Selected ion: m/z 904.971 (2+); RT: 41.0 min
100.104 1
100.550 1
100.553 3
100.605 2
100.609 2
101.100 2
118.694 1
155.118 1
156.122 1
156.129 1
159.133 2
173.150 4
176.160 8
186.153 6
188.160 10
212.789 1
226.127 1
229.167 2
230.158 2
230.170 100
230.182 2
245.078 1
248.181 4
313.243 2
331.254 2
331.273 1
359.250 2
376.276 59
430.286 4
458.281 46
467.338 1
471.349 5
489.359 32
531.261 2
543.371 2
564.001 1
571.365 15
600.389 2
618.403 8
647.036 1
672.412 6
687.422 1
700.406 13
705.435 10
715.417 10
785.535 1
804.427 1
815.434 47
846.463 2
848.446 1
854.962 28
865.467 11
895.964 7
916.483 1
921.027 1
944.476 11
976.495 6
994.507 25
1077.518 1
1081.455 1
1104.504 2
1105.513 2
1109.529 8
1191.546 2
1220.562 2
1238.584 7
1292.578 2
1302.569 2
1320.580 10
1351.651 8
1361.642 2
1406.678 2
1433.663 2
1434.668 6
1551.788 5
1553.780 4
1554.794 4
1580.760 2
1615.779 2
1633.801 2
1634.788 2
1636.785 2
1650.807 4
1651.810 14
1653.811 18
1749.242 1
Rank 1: (+229.16)-K(+100.02)LEDEC(+57.02)SELK(+229.16)
Confidence: 90%
Chemical formula: C71[13C]8H131N15[15N]2O28S
Matched intensity: 72%
Bond coverage: 9 of 9
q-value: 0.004
Residues the ladder does not order: none
Labelled peaks: 230.170 tag ion | 376.276 y1 | 815.434 b4 | 458.281 b1 | 489.359 y2 | 994.507 y6 | 571.365 b2 | 700.406 b3 | 944.476 b5 | 865.467 y5 | 705.435 y4 | 1320.580 b8 | 1109.529 y7 | 1351.651 y9 | 618.403 y3 | 895.964 p-H2O 2+ | 1238.584 y8 | 976.495 y6-H2O | 672.412 a3 | 471.349 y2-H2O | 430.286 a1 | 1105.513 b6 M+1 | 600.389 y3-H2O | 1292.578 a8 | 1220.562 y8-H2O | 1302.569 b8-H2O | 1104.504 b6 | 359.250 y1-NH3 | 1433.663 b9 | 1191.546 b7 | 543.371 a2 | 687.422 y4-H2O | 916.483 a5 | 848.446 y5-NH3 | 245.078 internal-ED

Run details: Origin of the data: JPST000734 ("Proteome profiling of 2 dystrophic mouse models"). Taxon: Mus musculus. The sample: strain: C57BL/6 background; material: tibialis anterior muscle; health: mixed: healthy and Duchenne muscular dystrophy models; time: 16 weeks of age; multiplexed genotypes: wild type, mdx, mdx52 (3 mice each); fraction: IEF fraction 14. Proteins were digested with trypsin. Peptides were fragmented with HCD and the spectra were recorded on Q Exactive.